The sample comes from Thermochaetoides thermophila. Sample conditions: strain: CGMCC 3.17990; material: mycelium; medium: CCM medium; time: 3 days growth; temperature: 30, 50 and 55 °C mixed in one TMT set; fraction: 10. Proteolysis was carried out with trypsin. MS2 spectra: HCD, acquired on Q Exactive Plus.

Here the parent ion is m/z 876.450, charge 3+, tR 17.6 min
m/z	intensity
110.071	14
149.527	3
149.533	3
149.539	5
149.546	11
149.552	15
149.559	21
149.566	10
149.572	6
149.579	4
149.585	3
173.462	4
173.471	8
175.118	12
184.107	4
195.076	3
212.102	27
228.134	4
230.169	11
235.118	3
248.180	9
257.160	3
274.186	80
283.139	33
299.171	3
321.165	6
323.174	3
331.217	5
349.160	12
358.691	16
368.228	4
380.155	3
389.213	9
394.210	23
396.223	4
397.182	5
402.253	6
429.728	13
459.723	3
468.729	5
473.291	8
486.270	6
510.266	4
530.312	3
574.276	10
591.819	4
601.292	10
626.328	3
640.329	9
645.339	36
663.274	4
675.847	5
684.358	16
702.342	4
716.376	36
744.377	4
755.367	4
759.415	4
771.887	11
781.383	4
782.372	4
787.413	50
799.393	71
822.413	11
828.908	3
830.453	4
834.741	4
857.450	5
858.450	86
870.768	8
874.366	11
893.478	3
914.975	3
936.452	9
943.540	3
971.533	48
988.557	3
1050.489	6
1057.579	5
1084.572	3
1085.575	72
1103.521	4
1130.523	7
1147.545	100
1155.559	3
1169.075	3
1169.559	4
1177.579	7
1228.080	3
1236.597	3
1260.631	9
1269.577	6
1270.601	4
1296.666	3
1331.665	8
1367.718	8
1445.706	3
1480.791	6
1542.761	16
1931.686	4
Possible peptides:
1. [TMT6plex]-TAAGDAAALNPNALPNHPTPDDVR (0.99)
Calculated monoisotopic mass: 2626.3302 Da | Share of listed intensity explained: 75% | Protein's organism: Chaetomium thermophilum
Peak assignments: [(1147.545, "y10"), (858.450, "b8"), (274.186, "y2"), (1085.575, "b10"), (799.393, "y7"), (787.413, "b7"), (971.533, "b9"), (716.376, "b6"), (645.339, "b5"), (283.139, "int. PNA"), (212.102, "int. NP"), (1542.761, "y14"), (110.071, "immonium H"), (349.160, "int. PNH"), (175.118, "y1"), (771.887, "y14(2+)"), (230.169, "intact tag"), (601.292, "y5"), (574.276, "y10(2+)"), (389.213, "y3"), (936.452, "y8"), (1260.631, "y11"), (1367.718, "b13"), (473.291, "b3"), (1331.665, "y12"), (870.768, "parent-17(3+)"), (1177.579, "b22(2+)"), (1130.523, "y10-17"), (1050.489, "y9"), (1480.791, "b14"), (402.253, "b2"), (468.729, "y8(2+)"), (397.182, "int. NPNA"), (1057.579, "a10"), (331.217, "b1"), (702.342, "y6"), (830.453, "a8"), (781.383, "y7-18"), (759.415, "a7"), (782.372, "y7-17"), (396.223, "int. ALNP"), (184.107, "int. NP-28"), (228.134, "int. LN"), (943.540, "a9"), (1169.075, "b22-17(2+)"), (1296.666, "b12"), (914.975, "b17(2+)"), (828.908, "y15(2+)"), (235.118, "int. HP"), (459.723, "y8-18(2+)"), (299.171, "int. ALN"), (257.160, "y2-17"), (1445.706, "y13"), (530.312, "b4")]